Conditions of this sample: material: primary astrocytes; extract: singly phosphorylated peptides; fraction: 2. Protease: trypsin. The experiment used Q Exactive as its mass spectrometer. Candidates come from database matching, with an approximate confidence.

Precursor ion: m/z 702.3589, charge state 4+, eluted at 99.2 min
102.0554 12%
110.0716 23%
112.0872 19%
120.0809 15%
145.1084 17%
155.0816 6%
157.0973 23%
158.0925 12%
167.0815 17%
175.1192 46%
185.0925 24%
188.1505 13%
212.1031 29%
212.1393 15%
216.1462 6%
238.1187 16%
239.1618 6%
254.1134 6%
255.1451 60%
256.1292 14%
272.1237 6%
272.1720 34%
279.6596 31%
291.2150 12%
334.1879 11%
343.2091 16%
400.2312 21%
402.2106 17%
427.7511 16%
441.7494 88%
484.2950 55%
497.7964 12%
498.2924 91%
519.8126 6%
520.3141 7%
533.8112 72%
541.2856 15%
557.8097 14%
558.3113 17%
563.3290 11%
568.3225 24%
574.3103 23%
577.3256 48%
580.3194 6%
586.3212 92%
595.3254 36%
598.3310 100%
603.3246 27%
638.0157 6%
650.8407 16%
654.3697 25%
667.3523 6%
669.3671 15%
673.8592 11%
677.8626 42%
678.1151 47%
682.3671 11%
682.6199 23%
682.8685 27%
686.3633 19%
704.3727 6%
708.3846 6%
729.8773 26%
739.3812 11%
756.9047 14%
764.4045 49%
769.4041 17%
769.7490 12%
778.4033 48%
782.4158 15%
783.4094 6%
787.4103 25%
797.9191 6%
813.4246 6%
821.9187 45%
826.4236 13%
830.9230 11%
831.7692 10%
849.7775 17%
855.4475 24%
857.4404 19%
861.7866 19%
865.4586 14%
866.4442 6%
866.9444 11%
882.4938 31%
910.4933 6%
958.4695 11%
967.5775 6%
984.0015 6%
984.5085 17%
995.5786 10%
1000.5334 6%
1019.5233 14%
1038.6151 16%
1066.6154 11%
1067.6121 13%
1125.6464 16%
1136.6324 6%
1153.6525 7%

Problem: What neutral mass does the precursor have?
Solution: From (m/z − 1.00728) × 4 we get 2805.406 Da.

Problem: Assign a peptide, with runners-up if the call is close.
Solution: [iTRAQ4plex]-AADRLPNLASPSAEGPPRPS[Phospho]PGTAPR, 99%

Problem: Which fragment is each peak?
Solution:
imm(E) 102.0554
imm(R-NH3) 112.0872
tag ion 145.1084
internal GP 155.0816
internal SP-CO 157.0973
y1-NH3+ 158.0925
internal SP-H2O 167.0815
y1+ 175.1192
internal SP 185.0925
a1+ 188.1505
internal PN 212.1031
b1+ 216.1462
internal ASP-H2O 238.1187
internal SPS-H2O 254.1134
y2-NH3+ 255.1451
internal ASP 256.1292
internal SPS 272.1237
y2+ 272.1720
b4++ 279.6596
y3+ 343.2091
b3+ 402.2106
b7++ 441.7494
b8++ 498.2924
b9++ 533.8112
b4-NH3+ 541.2856
y11-H3PO4++ 557.8097
b4+ 558.3113
b10-H2O++ 568.3225
b10++ 577.3256
y6-H2O+ 580.3194
y12-H3PO4++ 586.3212
y6+ 598.3310
y13-H3PO4++ 650.8407
b5-NH3+ 654.3697
y7-H3PO4+ 667.3523
b12++ 669.3671
parent-H3PO4++++ 677.8626
parent-H3PO4++++ M+1 678.1151
y14-H3PO4++ 686.3633
y15-H3PO4++ 729.8773
y8-H3PO4+ 764.4045
b14++ 769.4041
y16-H3PO4++ 778.4033
b15++ 797.9191
y17-H3PO4++ 821.9187
y18-H3PO4++ 857.4404
b7-NH3+ 865.4586
b7+ 882.4938
a8+ 967.5775
b8+ 995.5786
y21-H3PO4++ 1019.5233
a9+ 1038.6151
b9+ 1066.6154
b9+ M+1 1067.6121
a10+ 1125.6464
b10+ 1153.6525

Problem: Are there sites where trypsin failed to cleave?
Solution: 1, located after R4.

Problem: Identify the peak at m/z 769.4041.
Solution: That peak, m/z 769.4041, is b14++: the first 14 residues (AADRLPNLASPSAE), charge 2+.